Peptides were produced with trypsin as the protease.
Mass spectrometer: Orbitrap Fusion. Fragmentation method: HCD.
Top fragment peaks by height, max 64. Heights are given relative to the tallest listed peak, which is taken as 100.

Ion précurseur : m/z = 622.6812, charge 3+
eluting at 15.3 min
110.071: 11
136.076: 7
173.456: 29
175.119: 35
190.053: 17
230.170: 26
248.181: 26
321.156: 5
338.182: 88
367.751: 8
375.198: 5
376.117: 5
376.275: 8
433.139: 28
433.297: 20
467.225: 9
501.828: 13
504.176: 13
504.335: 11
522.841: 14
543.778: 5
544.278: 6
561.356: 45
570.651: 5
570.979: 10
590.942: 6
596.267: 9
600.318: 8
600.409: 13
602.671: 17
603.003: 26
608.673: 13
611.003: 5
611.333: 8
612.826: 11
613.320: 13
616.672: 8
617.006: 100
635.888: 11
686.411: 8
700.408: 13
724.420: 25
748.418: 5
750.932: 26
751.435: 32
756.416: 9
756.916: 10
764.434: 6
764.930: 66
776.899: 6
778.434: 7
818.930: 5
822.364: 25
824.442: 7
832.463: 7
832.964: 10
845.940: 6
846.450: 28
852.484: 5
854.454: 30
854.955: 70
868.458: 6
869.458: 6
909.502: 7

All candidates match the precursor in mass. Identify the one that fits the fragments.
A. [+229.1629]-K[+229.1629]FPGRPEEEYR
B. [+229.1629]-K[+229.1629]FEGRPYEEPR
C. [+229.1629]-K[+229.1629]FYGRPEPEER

[+229.1629]-K[+229.1629]FPGRPEEEYR, listed as A. Count of matched b and y ions: 10 for A, 3 for B and 3 for C.

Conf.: high
Peak identities: 175.119 -> y1, 338.182 -> y2, 467.225 -> y3, 596.267 -> y4, 822.364 -> y6, 367.751 -> b2²⁺, 522.841 -> b5²⁺, 635.888 -> b7²⁺, 700.408 -> b8²⁺, 764.930 -> b9²⁺, 321.156 -> y2-NH3, 756.416 -> b9-NH3²⁺, 616.672 -> p-H2O³⁺, 617.006 -> p-NH3³⁺, 136.076 -> immonium Y, 230.170 -> intact tag, 756.916 -> b9-NH3²⁺ iso1